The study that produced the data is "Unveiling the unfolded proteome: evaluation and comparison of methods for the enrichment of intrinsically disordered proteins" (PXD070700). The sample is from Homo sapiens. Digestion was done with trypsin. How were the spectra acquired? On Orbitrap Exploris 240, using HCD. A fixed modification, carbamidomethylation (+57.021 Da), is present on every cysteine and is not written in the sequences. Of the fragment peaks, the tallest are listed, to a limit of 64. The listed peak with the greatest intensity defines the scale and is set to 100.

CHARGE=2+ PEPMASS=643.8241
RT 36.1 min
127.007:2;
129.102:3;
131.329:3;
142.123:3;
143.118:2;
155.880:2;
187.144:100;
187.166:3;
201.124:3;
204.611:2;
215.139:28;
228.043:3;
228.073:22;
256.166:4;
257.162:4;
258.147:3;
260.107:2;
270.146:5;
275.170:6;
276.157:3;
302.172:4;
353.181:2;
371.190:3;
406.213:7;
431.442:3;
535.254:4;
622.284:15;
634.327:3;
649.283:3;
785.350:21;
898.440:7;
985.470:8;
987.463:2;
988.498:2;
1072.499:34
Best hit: TLSSLYSEMQK, probability 0.90
Calculated mass: 1285.6224 Da | Bond coverage: 8 of 10 | Protein: Osteopetrosis-associated transmembrane protein 1 (OSTM1, Q86WC4) | Stretches of unproven order: T1-L2, Q10-K11
Interpreted peaks: 275.170: y2, 406.213: y3, 535.254: y4, 622.284: y5, 785.350: y6, 898.440: y7, 985.470: y8, 1072.499: y9, 215.139: b2, 302.172: b3, 129.102: y1-H2O, 257.162: y2-H2O, 258.147: y2-NH3, 371.190: b4-H2O, 187.144: a2, 201.124: internal-LS, 260.107: internal-MQ